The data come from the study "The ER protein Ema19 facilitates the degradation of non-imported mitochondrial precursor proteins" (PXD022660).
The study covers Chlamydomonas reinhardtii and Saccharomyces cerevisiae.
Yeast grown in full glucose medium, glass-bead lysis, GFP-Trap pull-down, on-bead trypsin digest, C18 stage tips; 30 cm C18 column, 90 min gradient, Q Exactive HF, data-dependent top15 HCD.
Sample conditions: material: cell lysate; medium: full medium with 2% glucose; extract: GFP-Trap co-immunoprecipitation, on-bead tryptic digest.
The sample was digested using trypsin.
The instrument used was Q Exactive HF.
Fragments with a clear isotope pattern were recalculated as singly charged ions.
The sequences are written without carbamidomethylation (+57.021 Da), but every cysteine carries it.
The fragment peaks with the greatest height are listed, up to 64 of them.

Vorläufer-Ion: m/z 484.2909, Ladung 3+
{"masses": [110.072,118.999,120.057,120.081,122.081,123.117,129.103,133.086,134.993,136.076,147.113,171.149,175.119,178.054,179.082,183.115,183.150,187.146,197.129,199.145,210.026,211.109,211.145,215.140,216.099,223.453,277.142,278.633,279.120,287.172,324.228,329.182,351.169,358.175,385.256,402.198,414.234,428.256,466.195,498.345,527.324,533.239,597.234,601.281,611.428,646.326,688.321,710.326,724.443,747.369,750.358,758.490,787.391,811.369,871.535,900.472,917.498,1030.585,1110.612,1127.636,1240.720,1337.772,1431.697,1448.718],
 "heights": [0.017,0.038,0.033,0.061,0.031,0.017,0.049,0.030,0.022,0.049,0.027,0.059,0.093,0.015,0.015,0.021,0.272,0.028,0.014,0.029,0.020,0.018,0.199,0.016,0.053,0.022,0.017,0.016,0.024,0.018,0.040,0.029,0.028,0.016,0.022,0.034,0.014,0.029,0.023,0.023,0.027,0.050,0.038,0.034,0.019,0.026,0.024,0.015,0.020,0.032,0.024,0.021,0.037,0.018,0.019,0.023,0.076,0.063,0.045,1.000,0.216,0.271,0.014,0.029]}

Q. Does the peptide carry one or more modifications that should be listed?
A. No, nothing to report.

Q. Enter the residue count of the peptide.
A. Peptide length = 12 residues.

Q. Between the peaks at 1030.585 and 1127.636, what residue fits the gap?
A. The residue matching the gap of 97.051 is proline (P), residue mass 97.053.

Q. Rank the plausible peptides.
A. LPLPLIVEMNRR, probability 99%

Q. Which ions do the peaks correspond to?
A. {"y1": 175.119, "a2": 183.150, "b2": 211.145, "b3": 324.228, "y5-17": 688.321, "y6-17": 787.391, "y7-17": 900.472, "y7": 917.498, "y8": 1030.585, "y9-17": 1110.612, "y9": 1127.636, "y10": 1240.720, "y11": 1337.772}

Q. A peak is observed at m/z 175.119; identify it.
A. That peak, m/z 175.119, is y1: the last residue (R), charge 1+.

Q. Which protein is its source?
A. Glycerol-3-phosphate O-acyltransferase 1 (SCT1, P32784, Saccharomyces cerevisiae), residues 373 to 384.

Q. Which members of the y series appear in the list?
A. y1, y7, y8, y9, y10 and y11.

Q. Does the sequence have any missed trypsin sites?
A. The missed-cleavage count is 1, with no cut after R11.